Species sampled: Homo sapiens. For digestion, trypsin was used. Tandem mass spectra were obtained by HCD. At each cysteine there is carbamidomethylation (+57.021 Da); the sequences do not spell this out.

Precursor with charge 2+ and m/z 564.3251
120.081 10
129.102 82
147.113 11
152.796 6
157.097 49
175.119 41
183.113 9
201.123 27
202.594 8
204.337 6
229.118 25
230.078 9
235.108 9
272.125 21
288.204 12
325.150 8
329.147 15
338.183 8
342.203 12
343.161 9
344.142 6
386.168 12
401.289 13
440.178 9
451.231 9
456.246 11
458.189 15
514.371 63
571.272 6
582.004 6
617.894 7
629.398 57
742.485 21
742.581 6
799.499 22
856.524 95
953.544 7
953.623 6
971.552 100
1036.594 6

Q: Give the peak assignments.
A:
y1 +R	175.119
y2 +L	288.204
y3 +L	401.289
y4 +L	514.371
y5 +D	629.398
y6 +L	742.485
y7 +G	799.499
y8 +G	856.524
y9 +D	971.552
b1 +[Carbamyl]-L	157.097
b2 +D	272.125
b3 +G	329.147
b4 +G	386.168
b9	953.544
a1	129.102
LD-CO internal	201.123
LD internal	229.118
DGG internal	230.078
LDL internal	342.203
DGGL internal	343.161

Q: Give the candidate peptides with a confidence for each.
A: {"[Carbamyl]-LDGGLDLLLR": "secure"}

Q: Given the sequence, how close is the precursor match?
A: The mass error is +0.9 ppm, as the calculated m/z is 564.3246.